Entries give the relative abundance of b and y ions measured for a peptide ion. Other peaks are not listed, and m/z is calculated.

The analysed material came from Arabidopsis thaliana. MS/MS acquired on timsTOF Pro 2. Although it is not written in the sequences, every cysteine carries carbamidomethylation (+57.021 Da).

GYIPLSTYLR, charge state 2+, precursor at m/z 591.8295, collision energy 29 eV
- 431.229=50 = b4
- 552.314=57 = y4
- 639.346=47 = y5
- 752.430=61 = y6
- 849.483=100 = y7

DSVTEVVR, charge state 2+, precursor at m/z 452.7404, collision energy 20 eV
- 373.256=100 = y3
- 502.298=61 = y4
- 603.346=53 = y5
- 631.293=37 = b6
- 702.414=47 = y6

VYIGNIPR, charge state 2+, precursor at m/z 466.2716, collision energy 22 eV
- 263.139=31 = b2
- 385.256=16 = y3
- 499.299=43 = y4
- 556.320=97 = y5
- 669.404=100 = y6
- 832.468=26 = y7